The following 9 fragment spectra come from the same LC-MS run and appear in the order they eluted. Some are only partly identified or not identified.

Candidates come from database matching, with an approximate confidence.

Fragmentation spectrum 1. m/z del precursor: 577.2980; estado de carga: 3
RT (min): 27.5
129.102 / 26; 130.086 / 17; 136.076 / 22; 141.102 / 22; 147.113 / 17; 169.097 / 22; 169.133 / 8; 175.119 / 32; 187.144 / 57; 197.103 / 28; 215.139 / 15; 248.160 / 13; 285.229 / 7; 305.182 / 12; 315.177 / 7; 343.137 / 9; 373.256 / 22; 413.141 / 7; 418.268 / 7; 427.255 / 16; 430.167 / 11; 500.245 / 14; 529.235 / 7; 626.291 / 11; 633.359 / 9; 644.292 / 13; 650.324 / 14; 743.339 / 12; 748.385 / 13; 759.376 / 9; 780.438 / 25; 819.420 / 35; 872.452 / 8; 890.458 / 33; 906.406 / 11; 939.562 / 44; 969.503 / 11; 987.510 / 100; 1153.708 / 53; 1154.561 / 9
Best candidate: TLSGGGGNVPAADNTLGTK
Chance of being right: 99%
Close rivals: none close
Marked peaks:
y1-H2O: 129.102
y1-NH3: 130.086
int(PA-CO): 141.102
y1: 147.113
int(PA): 169.097
a2: 187.144
b2: 215.139
y2: 248.160
y3: 305.182
y4: 418.268
b8-H2O: 626.291
y6: 633.359
y7: 748.385
y8: 819.420
y9-H2O: 872.452
y9: 890.458
y10-H2O: 969.503
y10: 987.510

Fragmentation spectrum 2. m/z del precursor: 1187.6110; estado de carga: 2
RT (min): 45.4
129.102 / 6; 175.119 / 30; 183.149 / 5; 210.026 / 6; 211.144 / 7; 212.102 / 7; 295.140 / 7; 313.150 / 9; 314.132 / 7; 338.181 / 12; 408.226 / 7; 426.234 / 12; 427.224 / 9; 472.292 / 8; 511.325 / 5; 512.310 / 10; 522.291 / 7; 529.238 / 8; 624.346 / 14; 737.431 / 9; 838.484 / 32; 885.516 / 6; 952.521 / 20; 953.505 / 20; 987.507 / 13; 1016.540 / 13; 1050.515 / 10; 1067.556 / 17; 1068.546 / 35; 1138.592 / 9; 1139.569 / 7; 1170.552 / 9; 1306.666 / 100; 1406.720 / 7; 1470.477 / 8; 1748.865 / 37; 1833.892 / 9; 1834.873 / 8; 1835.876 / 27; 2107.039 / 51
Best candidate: LPNTLSGGGGN[+0.9840]VPAADNTLGTKYR
Chance of being right: 50%
Close rivals: LPNTLSGGGGNVPAADN[+0.9840]TLGTKYR - 5%
Same sequence; the site is what is uncertain.
Marked peaks (best match):
y1: 175.119
a2: 183.149
b2: 211.144
int(PN): 212.102
int(PNT-H2O): 295.140
int(PNT): 313.150
y2: 338.181
b4-H2O: 408.226
b4: 426.234
b5-NH3: 522.291
y5: 624.346
y6: 737.431
y7: 838.484
y8: 952.521
b12-H2O: 1050.515
y9: 1067.556
b12: 1068.546
y10: 1138.592
y12: 1306.666
y18: 1748.865
y19: 1835.876

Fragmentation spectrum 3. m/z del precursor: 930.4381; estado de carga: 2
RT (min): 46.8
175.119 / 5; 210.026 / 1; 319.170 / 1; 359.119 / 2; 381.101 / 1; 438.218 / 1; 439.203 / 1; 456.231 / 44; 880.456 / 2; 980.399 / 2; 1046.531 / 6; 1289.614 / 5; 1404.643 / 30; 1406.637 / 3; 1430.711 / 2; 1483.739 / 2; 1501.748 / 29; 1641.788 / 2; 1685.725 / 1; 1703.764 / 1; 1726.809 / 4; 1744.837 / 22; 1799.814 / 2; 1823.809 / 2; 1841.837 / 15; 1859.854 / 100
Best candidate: no reliable match

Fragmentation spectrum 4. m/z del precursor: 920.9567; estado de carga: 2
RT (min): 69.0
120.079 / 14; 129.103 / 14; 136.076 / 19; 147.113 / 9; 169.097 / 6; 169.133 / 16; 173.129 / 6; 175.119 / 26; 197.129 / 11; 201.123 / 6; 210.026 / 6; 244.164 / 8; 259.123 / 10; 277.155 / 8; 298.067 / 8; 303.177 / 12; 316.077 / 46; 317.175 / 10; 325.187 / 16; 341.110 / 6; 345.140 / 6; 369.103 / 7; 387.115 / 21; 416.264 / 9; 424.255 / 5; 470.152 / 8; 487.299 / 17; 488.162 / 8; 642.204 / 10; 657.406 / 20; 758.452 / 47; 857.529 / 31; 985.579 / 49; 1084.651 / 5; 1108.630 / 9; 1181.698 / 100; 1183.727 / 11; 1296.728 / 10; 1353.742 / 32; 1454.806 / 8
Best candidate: [+27.9949]-DDGATGDPVQVTGLALGAR
Chance of being right: 80%
Close rivals: none close
Marked peaks:
int(PV-CO): 169.133
int(VT-CO): 173.129
y1: 175.119
int(PV): 197.129
int(VT): 201.123
b3-H2O: 298.067
y3: 303.177
b3: 316.077
int(PVQ): 325.187
int(DGAT): 345.140
b4-H2O: 369.103
b4: 387.115
y4: 416.264
int(PVQV): 424.255
b5-H2O: 470.152
y5: 487.299
b5: 488.162
b7-H2O: 642.204
y7: 657.406
y8: 758.452
y9: 857.529
y10: 985.579
y11: 1084.651
y12: 1181.698
y13: 1296.728
y14: 1353.742
y15: 1454.806

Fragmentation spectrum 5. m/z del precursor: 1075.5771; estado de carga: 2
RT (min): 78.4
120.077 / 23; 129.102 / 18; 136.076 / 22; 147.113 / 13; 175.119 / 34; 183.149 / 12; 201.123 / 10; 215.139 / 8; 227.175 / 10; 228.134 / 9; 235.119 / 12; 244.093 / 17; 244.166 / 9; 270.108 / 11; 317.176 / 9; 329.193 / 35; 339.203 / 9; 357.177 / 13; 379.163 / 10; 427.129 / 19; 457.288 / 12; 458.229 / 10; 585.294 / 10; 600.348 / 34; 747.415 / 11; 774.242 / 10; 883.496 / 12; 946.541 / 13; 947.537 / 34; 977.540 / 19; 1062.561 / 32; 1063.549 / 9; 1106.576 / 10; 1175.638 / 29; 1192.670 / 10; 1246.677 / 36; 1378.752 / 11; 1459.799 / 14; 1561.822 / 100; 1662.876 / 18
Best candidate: SSSLLTPGSTLEGAGAVSGFLAK
Chance of being right: 60%
Close rivals: none close
Marked peaks:
y1-H2O: 129.102
y1: 147.113
y2-NH3: 201.123
int(GAV): 228.134
b3-H2O: 244.093
b4-H2O: 357.177
y11: 977.540
y12: 1106.576
y17: 1561.822
y18: 1662.876

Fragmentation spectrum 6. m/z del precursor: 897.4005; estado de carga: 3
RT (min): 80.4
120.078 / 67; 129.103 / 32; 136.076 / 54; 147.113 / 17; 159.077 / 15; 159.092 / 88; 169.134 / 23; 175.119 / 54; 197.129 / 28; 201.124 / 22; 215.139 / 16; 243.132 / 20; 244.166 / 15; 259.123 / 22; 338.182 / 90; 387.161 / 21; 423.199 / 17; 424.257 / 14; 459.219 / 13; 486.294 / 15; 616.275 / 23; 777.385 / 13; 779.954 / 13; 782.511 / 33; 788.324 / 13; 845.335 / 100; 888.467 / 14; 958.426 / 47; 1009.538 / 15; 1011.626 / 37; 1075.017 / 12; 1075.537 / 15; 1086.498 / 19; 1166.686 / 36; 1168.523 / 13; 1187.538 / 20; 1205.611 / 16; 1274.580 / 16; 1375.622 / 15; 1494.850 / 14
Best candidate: EAWMN[+0.9840]GMPVINATSTQLGGDYDYR
Chance of being right: 80%
Close rivals: EAWMNGMPVIN[+0.9840]ATSTQLGGDYDYR - 10%
Marked peaks (best match):
immonium Y: 136.076
immonium W: 159.092
int(PV-CO): 169.134
y1: 175.119
int(PV): 197.129
y2: 338.182
b3: 387.161
int(PVIN): 424.257
y4: 616.275
y6: 788.324
y7: 845.335
y8: 958.426
y9: 1086.498
y10: 1187.538
y11: 1274.580
y12: 1375.622

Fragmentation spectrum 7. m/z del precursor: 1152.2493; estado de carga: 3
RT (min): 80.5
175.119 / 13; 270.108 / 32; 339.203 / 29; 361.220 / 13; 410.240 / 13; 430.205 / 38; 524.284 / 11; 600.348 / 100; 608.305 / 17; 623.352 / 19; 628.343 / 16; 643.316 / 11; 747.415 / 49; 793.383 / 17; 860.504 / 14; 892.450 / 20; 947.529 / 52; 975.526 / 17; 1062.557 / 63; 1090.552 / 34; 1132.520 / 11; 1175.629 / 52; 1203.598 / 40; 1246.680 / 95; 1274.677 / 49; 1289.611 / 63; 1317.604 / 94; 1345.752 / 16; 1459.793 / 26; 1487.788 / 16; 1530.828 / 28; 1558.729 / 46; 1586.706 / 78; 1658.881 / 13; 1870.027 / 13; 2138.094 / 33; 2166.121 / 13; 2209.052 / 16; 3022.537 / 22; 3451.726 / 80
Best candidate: RSADGGVS[+27.9949]ATTTANPGDPLQANVAIDSLFPAASVR
Chance of being right: 25%
Close rivals: RSADGGVSATTT[+27.9949]ANPGDPLQANVAIDSLFPAASVR - 20%; RSADGGVSAT[+27.9949]TTANPGDPLQANVAIDSLFPAASVR - 20%; RSADGGVSATT[+27.9949]TANPGDPLQANVAIDSLFPAASVR - 20%
Same sequence; the site is what is uncertain.
Marked peaks (best match):
y1: 175.119
int(PGD): 270.108
int(PLQ): 339.203
y3: 361.220
int(PLQA): 410.240
b4: 430.205
int(PLQAN): 524.284
y6: 600.348
int(PGDPLQ): 608.305
int(PLQANV): 623.352
b7: 643.316
y7: 747.415
y8: 860.504
y9: 947.529
y10: 1062.557
b12: 1132.520
y12: 1246.680
b27-NH3++: 1289.611
b14: 1317.604
y13: 1345.752
y14: 1459.793
y15: 1530.828
b17: 1586.706
y16: 1658.881
b23: 2209.052

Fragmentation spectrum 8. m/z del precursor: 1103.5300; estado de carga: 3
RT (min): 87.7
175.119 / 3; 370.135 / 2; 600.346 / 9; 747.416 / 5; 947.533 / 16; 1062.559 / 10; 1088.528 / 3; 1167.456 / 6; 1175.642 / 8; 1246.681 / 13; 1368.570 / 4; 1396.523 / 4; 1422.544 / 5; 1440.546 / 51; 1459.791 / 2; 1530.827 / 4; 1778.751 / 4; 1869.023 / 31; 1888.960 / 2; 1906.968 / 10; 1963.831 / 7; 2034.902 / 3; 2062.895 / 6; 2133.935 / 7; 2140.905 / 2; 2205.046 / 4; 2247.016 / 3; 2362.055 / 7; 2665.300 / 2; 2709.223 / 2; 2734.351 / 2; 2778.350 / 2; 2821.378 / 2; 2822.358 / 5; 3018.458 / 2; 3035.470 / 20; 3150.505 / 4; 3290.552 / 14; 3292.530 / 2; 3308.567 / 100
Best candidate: SADGGVSATTTANPGDPLQANVAIDSLFPAASVR plus a calcium ion in place of two protons (+37.947 Da), site not determined
Chance of being right: 40%
Close rivals: none close
Marked peaks:
y1: 175.119
b5-H2O: 370.135
y6: 600.346
y7: 747.416
y9: 947.533
y10: 1062.559
y11: 1175.642
y12: 1246.681
b16-H2O: 1422.544
b16: 1440.546
y14: 1459.791
y15: 1530.827
b19: 1778.751
y18: 1869.023
b21: 1963.831
a22: 2034.902
b22: 2062.895
b23: 2133.935
b24: 2247.016
b25: 2362.055
b28: 2709.223
y28: 2822.358
y31-NH3: 3018.458
y31: 3035.470
y32: 3150.505
p: 3308.567

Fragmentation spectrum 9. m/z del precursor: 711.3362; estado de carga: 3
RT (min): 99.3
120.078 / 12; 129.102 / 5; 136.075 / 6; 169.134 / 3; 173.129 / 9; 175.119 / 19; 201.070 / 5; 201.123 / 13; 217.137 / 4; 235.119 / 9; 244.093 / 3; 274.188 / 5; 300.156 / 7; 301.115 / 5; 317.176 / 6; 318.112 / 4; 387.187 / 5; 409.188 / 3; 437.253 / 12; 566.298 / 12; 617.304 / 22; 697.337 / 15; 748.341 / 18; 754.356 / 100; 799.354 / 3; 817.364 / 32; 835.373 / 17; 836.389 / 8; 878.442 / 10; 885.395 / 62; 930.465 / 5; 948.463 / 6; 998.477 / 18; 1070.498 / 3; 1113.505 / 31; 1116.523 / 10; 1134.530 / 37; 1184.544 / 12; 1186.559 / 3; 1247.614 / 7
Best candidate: HPS[+27.9949]GPLMSIADLMGMEYVR
Chance of being right: 80%
Close rivals: none close
Marked peaks:
immonium Y: 136.075
int(SI-CO): 173.129
y1: 175.119
int(SI): 201.123
b2: 235.119
y2: 274.188
int(IAD): 300.156
int(GME): 318.112
int(SIAD): 387.187
b8-H2O++: 409.188
y3: 437.253
y4: 566.298
b6: 617.304
y5: 697.337
b7: 748.341
y6: 754.356
b8-H2O: 817.364
b8: 835.373
y7: 885.395
b9: 948.463
y8: 998.477
y9: 1113.505
b11-H2O: 1116.523
b11: 1134.530
y10: 1184.544
b12: 1247.614

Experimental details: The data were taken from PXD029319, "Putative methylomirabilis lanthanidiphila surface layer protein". The sample analysed here came from Candidatus Methylomirabilis lanthanidiphila. The study asks what gives Methylomirabilis lanthanidiphila its polygonal cell shape and identifies its surface layer (S-layer) protein. S-layer patches were enriched from an anaerobic methane-oxidizing bioreactor enrichment culture by SDS boiling and ultracentrifugation, then digested in solution and analysed by shotgun proteomics, including a check for glycosylation. Recorded for this sample: material: enriched S-layer patches from bioreactor enrichment culture; medium: nitrite mineral medium with methane; extract: S-layer enrichment (SDS boiling, ultracentrifugation). The peptides come from proteins digested with trypsin. Analysis was carried out on Q Exactive.